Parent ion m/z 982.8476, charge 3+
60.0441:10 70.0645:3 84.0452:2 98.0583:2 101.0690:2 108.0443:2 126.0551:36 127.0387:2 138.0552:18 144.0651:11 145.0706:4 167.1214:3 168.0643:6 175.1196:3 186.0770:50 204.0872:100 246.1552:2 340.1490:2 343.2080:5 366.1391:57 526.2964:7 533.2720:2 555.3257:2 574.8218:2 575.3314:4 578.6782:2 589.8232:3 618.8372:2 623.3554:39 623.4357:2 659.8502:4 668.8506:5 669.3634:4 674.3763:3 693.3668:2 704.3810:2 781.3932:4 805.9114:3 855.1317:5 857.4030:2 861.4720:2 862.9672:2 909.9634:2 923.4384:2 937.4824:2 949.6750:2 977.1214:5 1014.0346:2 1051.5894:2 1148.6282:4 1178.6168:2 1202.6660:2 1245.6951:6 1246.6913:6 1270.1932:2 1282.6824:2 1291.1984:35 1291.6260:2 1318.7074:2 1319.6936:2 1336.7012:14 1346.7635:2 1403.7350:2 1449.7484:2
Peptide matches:
#1 IGSNALHMIQLGTPPPPTTQALPAR + O-linked sugar of composition HexNAc1Hex1 (+365.132 Da) (site open) (90%)
Fragment matches:
60.0441 10 none
70.0645 3 imm. P
84.0452 2 imm. Q-NH3
98.0583 2 none
101.0690 2 none
108.0443 2 none
126.0551 36 none
127.0387 2 none
138.0552 18 HexNAc fragment oxonium
144.0651 11 HexNAc fragment oxonium
145.0706 4 none
167.1214 3 none
168.0643 6 HexNAc-2H2O oxonium
175.1196 3 y1
186.0770 50 HexNAc-H2O oxonium
204.0872 100 HexNAc oxonium
246.1552 2 y2
340.1490 2 none
343.2080 5 y3
366.1391 57 HexHexNAc oxonium
526.2964 7 y10++
533.2720 2 b10++
555.3257 2 none
574.8218 2 y11++
575.3314 4 none
578.6782 2 none
589.8232 3 b11++
618.8372 2 none
623.3554 39 y12++
623.4357 2 none
659.8502 4 b13-H2O++
668.8506 5 b13++
669.3634 4 none
674.3763 3 none
693.3668 2 b7
704.3810 2 none
781.3932 4 none
805.9114 3 b16-NH3++
855.1317 5 none
857.4030 2 none
861.4720 2 none
862.9672 2 b17++
909.9634 2 none
923.4384 2 none
937.4824 2 b9
949.6750 2 none
977.1214 5 none
1014.0346 2 none
1051.5894 2 y10
1148.6282 4 y11
1178.6168 2 b11
1202.6660 2 none
1245.6951 6 y12
1246.6913 6 y12 M+1
1270.1932 2 none
1282.6824 2 none
1291.1984 35 Y0++
1291.6260 2 none
1318.7074 2 b13-H2O
1319.6936 2 b13-NH3
1336.7012 14 b13
1346.7635 2 y13
1403.7350 2 none
1449.7484 2 none

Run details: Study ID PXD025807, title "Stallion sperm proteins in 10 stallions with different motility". This sample is of Equus caballus origin. Cleavage enzyme: trypsin. Frag. method: CID.